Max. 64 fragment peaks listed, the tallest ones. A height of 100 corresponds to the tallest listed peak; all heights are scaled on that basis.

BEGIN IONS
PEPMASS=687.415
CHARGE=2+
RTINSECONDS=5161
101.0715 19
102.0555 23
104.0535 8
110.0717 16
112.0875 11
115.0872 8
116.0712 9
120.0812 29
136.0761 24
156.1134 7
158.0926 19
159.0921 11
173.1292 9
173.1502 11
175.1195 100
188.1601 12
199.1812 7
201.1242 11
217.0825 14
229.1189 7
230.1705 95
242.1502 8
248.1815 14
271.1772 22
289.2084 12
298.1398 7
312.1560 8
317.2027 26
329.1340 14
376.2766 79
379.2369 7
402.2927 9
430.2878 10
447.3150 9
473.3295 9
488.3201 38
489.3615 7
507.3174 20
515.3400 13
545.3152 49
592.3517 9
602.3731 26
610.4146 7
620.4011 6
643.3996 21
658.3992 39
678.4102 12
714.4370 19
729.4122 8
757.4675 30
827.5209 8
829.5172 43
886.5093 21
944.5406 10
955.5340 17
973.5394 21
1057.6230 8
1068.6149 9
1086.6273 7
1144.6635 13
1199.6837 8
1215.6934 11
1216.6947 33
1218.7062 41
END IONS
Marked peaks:
102.06,E immonium
112.09,R-NH3 immonium
158.09,y1-NH3
173.13,int. SL-CO
175.12,y1
201.12,int. SL
217.08,int. ES
229.12,int. LD
230.17,whole tag
271.18,y2-NH3
289.21,a1
317.20,b1
402.29,a2
430.29,b2
488.32,y4
545.32,b3
658.40,b4
678.41,prec-H2O^2
757.47,b5
829.52,y7
886.51,b6
944.54,y8
955.53,b7-H2O
973.54,b7
1057.62,y9
1068.61,b8-H2O
1086.63,b8
Rank 1: [+229.1629]-SLDLVESLLR, 0.99
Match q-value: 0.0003
Source protein: CCR4-NOT transcription complex subunit 1 (CNOT1, A0A669B978)
Location: 450-459

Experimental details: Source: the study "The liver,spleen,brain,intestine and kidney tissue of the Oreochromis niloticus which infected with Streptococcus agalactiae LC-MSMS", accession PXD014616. The material is from Oreochromis niloticus niloticus. Enzymatic digestion was performed using trypsin. Instrument: Q Exactive; fragmentation: HCD.